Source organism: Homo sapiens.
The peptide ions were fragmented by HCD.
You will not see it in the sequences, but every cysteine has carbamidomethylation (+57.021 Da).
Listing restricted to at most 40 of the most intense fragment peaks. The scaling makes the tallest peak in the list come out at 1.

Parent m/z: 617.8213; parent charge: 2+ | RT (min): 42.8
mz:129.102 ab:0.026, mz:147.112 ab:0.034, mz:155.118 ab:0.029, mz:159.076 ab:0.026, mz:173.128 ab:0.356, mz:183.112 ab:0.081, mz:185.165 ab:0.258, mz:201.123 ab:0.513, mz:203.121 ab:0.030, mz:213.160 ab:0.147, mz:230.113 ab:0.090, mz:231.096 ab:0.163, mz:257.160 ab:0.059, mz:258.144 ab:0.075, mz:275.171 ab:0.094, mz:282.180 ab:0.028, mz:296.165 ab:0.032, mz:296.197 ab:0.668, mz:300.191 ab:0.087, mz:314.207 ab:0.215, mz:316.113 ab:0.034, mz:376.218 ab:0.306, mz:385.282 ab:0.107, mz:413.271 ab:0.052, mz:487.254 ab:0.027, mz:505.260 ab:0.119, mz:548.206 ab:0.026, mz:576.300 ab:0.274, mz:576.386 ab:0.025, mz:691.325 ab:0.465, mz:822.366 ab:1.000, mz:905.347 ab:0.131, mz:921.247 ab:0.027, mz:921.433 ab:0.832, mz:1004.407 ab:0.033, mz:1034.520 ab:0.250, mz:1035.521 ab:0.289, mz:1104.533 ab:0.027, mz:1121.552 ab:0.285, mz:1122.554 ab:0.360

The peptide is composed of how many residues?
Peptide length = 11 residues.

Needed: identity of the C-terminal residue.
K = lysine.

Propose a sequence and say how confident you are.
ISIVMDAETQK, 99%

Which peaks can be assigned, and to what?
147.11: y1, 275.17: y2, 376.22: y3, 505.26: y4, 576.30: y5, 691.33: y6, 822.37: y7, 921.43: y8, 1034.52: y9, 1121.55: y10, 201.12: b2, 314.21: b3, 413.27: b4, 129.10: y1-18, 257.16: y2-18, 258.14: y2-17, 487.25: y4-18, 1104.53: y10-17, 183.11: b2-18, 296.20: b3-18, 173.13: a2, 385.28: a4, 185.17: internal-IV-28, 213.16: internal-IV, 230.11: internal-TQ, 231.10: internal-ET, 282.18: internal-SIV-18, 300.19: internal-SIV, 316.11: internal-DAE, 1035.52: y9 iso1, 1122.55: y10 iso1